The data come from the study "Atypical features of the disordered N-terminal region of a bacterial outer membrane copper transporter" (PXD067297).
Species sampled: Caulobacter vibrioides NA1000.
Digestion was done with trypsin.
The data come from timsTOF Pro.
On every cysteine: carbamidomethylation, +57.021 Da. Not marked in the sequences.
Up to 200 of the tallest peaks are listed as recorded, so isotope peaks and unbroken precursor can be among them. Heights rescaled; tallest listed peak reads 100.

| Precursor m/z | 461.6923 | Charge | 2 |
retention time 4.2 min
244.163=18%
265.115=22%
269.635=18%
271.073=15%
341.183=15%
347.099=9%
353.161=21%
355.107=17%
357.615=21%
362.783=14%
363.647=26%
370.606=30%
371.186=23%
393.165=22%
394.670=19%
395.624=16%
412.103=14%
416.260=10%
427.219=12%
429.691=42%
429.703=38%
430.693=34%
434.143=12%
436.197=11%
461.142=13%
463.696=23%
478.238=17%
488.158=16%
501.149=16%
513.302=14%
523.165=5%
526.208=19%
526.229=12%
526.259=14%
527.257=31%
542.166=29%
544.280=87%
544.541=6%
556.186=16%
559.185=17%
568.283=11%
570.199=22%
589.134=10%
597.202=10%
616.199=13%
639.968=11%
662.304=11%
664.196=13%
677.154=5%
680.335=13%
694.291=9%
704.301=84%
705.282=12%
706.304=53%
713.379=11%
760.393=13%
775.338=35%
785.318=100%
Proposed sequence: M(ox)ACGENPK (prob. 98%)
Chemical formula: C35H59N11O14S2; Precursor error: +1.7 ppm; Bond coverage: 4 of 7; Taxon: Caulobacter vibrioides; Observed mass: 921.370 Da; Order not shown by the fragments: G4-N6, P7-K8
Fragment annotation: 244.16 (y2); 341.18 (y3-NH3); 429.69 (parent-CH4SO++); 461.14 (internal-CGEN); 526.26 (y5-H2O); 544.28 (y5); 704.30 (y6); 775.34 (y7)